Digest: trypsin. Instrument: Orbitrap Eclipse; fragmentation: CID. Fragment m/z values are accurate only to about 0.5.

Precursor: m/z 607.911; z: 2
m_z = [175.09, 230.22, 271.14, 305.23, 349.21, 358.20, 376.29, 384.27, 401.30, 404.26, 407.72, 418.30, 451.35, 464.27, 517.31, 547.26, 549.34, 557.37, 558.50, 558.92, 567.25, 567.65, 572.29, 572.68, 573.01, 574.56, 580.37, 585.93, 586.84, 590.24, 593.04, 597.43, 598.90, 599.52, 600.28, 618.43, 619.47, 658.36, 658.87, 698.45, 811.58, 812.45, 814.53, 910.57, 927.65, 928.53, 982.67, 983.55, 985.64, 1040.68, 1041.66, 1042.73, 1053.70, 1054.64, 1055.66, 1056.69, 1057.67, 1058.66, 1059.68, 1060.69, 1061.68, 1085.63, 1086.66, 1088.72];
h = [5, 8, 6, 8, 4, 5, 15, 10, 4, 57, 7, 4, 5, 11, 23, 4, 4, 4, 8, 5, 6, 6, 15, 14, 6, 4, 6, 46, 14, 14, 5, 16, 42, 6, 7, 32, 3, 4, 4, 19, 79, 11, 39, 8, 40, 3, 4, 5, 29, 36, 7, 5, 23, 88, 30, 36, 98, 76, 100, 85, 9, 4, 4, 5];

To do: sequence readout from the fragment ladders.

Taking the precursor at m/z 607.911 with its charge of 2+, we get a neutral mass of 1213.807 Da.

y-ion series, C-terminus onward, starting at 19.018 (water plus a proton):
y1 175.09: +156.07 = R
y3 401.30: +226.21 = possibly E + P, or L/I + L/I (order not shown)
y5 597.43: +196.13 = possibly P + V (order not shown)
y6 698.45: +101.02 = T
y7 811.58: +113.13 = L/I
The last y ion falls 403.23 short of MH+, which corresponds to V with the terminal +304.21

Stepping through the b ions from the N-terminus, beginning from a proton (1.007):
b1 404.26: +403.25 = V with the terminal +304.21
b2 517.31: +113.05 = L/I
b3 618.43: +101.12 = T
b5 814.53: +196.10 = possibly P + V (order not shown)
b6 927.65: +113.12 = L/I
b7 1040.68: +113.03 = L/I
Last b ion to MH+ minus water: 156.12 = R

So far the sequence reads [TMTpro]-VLT[gap 196.10]LLR, with masses in place of the unread parts. Mass does not tell L from I, so L stands for either.

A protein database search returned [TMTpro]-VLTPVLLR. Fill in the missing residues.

PV accounts for the 196.10 gap (calc. 196.121).
Peptide mass: 1213.808 Da (calculated).

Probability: 0.99
Ions assigned: 175.09 [y1] | 271.14 [y2-NH3] | 376.29 [a1] | 384.27 [y3-NH3] | 401.30 [y3] | 404.26 [b1] | 517.31 [b2] | 580.37 [y5-NH3] | 597.43 [y5] | 598.90 [prec-H2O++] | 618.43 [b3] | 619.47 [b3 iso1] | 698.45 [y6] | 811.58 [y7] | 812.45 [y7 iso1] | 814.53 [b5] | 927.65 [b6] | 928.53 [b6 iso1] | 1040.68 [b7] | 1041.66 [b7 iso1]